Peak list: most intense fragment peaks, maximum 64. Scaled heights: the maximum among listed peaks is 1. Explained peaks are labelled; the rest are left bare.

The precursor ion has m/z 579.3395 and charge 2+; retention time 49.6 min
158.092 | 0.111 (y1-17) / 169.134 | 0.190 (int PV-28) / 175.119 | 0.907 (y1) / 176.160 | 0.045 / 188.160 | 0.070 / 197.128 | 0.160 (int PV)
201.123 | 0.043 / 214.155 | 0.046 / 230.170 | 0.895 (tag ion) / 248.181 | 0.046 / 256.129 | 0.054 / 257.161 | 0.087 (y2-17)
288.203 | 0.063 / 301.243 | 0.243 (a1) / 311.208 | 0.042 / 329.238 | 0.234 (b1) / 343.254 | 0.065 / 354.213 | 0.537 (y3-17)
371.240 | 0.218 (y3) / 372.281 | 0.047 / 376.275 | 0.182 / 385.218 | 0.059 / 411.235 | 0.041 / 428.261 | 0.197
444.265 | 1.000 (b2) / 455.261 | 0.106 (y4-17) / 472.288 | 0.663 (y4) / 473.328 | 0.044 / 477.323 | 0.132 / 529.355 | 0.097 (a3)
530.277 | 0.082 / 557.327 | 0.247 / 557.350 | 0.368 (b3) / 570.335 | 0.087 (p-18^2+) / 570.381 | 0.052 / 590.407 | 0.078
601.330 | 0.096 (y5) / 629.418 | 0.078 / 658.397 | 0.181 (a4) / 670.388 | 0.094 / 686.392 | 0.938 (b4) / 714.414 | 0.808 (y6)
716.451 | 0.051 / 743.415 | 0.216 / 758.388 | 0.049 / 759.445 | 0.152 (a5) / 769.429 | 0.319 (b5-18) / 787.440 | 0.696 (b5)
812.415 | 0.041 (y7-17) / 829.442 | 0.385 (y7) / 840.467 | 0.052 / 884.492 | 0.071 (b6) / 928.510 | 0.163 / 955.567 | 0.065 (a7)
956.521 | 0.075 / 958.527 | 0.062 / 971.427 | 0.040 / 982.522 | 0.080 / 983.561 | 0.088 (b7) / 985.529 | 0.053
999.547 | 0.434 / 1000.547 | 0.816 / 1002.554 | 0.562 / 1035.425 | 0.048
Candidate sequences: {"[TMT6plex]-VDIETPVR": "99%"}
Error: -0.9 ppm
Neutral mass: 1156.664 Da
Residues the ladder does not order: none

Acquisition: The biological material was derived from Drosophila melanogaster. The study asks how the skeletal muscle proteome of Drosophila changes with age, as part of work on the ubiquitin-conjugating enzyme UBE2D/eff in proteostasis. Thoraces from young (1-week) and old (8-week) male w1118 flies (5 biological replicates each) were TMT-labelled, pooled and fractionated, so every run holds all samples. Conditions of this sample: run type: fraction series; strain: w1118; material: thorax (skeletal muscle), male; mixed conditions: age 1 week and 8 weeks; fraction: 8. Proteins were cut into peptides with trypsin. Run on Orbitrap Fusion, fragmented with HCD.